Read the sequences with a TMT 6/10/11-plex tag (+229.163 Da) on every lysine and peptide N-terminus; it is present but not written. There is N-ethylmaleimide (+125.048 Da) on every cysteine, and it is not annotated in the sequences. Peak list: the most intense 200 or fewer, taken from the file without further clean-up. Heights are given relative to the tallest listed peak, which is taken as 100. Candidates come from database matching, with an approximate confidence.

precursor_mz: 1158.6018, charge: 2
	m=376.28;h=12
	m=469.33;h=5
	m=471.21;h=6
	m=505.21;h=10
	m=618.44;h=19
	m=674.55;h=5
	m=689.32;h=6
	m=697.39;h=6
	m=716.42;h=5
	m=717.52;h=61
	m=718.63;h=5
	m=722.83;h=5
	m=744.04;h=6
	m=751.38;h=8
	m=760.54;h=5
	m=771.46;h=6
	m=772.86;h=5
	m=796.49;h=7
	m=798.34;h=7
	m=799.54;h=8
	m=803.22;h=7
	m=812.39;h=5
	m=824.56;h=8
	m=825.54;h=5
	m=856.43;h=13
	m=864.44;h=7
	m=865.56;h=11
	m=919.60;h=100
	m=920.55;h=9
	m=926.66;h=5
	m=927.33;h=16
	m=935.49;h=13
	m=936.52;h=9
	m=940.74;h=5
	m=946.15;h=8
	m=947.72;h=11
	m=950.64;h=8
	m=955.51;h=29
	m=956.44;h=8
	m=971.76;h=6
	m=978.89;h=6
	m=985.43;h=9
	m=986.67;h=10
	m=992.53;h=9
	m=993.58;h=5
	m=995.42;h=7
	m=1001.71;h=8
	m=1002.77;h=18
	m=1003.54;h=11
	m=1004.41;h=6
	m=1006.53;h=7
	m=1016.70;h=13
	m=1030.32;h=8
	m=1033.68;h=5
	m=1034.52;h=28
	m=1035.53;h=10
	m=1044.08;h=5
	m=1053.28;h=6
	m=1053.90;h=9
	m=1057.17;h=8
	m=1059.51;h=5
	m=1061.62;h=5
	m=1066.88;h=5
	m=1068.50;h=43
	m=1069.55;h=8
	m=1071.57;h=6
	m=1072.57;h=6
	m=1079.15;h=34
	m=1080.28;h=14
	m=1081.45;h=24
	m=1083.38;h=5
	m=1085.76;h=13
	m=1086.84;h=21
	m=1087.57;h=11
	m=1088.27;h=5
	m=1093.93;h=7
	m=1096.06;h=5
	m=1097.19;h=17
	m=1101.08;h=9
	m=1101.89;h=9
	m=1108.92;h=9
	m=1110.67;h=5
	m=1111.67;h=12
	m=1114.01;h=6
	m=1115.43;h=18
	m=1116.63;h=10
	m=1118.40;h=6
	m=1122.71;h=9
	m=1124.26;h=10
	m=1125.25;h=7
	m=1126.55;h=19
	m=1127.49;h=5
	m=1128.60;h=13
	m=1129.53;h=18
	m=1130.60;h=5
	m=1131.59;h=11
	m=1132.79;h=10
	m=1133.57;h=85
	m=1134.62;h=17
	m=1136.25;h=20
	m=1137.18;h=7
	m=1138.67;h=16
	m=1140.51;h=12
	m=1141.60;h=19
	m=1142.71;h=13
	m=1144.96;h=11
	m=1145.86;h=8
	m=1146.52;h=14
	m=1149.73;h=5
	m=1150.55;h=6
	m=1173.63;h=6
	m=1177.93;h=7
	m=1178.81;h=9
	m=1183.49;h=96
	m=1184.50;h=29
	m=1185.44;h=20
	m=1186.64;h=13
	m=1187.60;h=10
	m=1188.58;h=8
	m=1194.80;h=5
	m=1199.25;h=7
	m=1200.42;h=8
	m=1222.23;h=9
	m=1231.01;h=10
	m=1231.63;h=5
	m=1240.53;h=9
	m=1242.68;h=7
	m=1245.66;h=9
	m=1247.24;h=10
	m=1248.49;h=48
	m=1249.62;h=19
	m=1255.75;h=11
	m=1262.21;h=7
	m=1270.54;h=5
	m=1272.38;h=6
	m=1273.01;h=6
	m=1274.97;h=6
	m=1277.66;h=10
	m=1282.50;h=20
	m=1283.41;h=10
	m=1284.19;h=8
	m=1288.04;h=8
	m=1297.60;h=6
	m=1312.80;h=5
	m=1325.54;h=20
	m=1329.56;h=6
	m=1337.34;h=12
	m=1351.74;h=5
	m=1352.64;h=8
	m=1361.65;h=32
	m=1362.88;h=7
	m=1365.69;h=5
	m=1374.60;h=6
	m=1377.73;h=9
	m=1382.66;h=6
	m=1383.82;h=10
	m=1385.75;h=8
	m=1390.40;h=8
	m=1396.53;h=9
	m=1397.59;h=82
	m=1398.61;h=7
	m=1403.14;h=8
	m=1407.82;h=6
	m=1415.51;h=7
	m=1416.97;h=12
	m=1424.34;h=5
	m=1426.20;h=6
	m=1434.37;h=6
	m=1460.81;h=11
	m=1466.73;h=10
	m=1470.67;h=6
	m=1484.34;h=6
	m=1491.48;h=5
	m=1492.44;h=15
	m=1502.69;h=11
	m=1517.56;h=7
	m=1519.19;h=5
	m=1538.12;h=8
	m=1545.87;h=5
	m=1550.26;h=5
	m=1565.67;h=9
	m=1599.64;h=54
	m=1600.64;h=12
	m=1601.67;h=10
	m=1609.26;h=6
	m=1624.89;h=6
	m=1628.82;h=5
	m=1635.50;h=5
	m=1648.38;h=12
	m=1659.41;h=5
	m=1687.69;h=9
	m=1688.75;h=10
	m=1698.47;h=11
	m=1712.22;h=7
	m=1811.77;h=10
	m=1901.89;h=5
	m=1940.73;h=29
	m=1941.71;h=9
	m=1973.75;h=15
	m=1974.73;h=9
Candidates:
1. LGCCVIDVDSDVLEK (very strong)
Modified residues: only the fixed ones | Theoretical neutral mass: 2315.1795 Da | Matched intensity: 39% | Protein match: Threonine synthase-like 1 (Thnsl1, Q8BH55) | Protein positions: 79-93 | Organism: Mus musculus | Measured neutral mass: 2315.189 Da | Residues whose order the peaks leave open: G2-C4, S10-D11
Annotation: 376.28 is y1 | 505.21 is y2 | 618.44 is y3 | 717.52 is y4 | 718.63 is y4 13C | 856.43 is b4 | 919.60 is y6 | 920.55 is y6 13C | 927.33 is a5 | 955.51 is b5 | 956.44 is b5 13C | 1034.52 is y7 | 1035.53 is y7 13C | 1068.50 is b6 | 1069.55 is b6 13C | 1133.57 is y8 | 1134.62 is y8 13C | 1183.49 is b7 | 1184.50 is b7 13C | 1231.63 is y9-NH3 | 1248.49 is y9 | 1249.62 is y9 13C | 1282.50 is b8 | 1283.41 is b8 13C | 1361.65 is y10 | 1397.59 is b9 | 1398.61 is b9 13C | 1460.81 is y11 | 1599.64 is b11 | 1600.64 is b11 13C | 1811.77 is b13 | 1973.75 is y14 | 1974.73 is y14 13C

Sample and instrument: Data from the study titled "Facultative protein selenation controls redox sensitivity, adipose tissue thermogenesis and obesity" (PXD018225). Source organism: Mus musculus. Cleaved with trypsin. Note that the data were acquired on LTQ Orbitrap Velos with CID fragmentation. MS2 resolution: low (0.5 m/z tolerance).